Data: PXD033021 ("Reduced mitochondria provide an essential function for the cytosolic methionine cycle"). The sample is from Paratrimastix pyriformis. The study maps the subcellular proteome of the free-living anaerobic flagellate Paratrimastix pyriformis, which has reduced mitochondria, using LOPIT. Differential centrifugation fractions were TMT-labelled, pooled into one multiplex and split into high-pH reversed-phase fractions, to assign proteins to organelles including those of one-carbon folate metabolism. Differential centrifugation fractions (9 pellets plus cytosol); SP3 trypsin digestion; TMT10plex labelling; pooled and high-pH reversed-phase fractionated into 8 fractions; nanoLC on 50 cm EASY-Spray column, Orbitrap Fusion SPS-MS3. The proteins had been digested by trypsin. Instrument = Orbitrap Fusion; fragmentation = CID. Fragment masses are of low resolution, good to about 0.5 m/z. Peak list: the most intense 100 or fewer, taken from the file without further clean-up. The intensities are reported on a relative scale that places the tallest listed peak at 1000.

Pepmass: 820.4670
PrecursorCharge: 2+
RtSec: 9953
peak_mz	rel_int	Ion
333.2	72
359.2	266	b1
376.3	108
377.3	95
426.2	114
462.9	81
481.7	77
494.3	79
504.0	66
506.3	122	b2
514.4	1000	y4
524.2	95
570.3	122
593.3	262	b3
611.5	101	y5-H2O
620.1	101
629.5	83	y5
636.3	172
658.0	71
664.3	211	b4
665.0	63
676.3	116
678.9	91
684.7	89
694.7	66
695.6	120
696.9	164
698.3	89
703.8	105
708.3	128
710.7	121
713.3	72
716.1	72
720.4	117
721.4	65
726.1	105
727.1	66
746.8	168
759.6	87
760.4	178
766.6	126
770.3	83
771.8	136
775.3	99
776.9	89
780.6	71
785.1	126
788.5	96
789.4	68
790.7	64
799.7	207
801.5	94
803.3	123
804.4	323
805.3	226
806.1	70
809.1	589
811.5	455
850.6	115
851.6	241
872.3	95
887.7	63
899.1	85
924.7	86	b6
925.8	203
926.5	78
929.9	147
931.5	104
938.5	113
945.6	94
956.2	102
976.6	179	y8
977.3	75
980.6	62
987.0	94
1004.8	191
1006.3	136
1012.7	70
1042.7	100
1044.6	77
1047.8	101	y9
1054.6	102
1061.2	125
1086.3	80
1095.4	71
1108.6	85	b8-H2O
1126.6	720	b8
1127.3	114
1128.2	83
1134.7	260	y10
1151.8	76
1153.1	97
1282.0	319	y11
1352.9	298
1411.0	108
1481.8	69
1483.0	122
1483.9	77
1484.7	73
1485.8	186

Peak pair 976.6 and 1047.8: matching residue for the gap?
For a gap of 71.2, the match is alanine (A), with residue mass 71.0.

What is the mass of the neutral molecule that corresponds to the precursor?
First m/z − 1.00728, then × 2: 1638.919 Da.

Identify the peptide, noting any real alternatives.
[TMT6plex]-EFSAFLSDLLIR
Reliability: 0.99
Lower-ranked matches: none found

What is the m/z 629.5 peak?
Ion: y5. m/z: 629.5. Corresponds to the last 5 residues (DLLIR), charge 1+.

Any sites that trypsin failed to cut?
The peptide contains none.

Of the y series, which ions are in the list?
y4, y5, y8, y9, y10 and y11.